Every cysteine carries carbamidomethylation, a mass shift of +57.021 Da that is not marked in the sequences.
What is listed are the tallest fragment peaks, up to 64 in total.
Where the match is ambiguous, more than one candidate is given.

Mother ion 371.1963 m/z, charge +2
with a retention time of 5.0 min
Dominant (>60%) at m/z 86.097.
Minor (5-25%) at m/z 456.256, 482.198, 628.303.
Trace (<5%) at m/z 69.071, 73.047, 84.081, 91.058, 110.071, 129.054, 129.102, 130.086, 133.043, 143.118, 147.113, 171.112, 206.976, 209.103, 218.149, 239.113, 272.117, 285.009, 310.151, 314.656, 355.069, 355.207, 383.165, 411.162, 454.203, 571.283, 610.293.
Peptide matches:
1) IGDTHAK (very strong)
Modifications: none | Cleavages seen: 6 of 6 | From protein: Extracellular superoxide dismutase [Cu-Zn] (Sod3, O09164) | Organism: Mus musculus | Order not fixed by the main ion series: none
Annotated peaks: 84.081 = imm(K-NH3), 86.097 = imm(L/I), 110.071 = imm(H), 129.102 = y1-H2O, 130.086 = y1-NH3, 143.118 = a2, 147.113 = y1, 171.112 = b2, 209.103 = internal-HA, 218.149 = y2, 239.113 = internal-TH, 310.151 = internal-THA, 314.656 = y6^2, 355.207 = y3, 411.162 = internal-GDTH, 456.256 = y4, 571.283 = y5, 610.293 = y6-H2O, 628.303 = y6

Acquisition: The origin of the sample is Mus musculus. Recorded for this sample: material: cerebrospinal fluid; extract: ENRICH-iST bead enrichment. The proteins had been digested by trypsin. The peptides were measured on Q Exactive.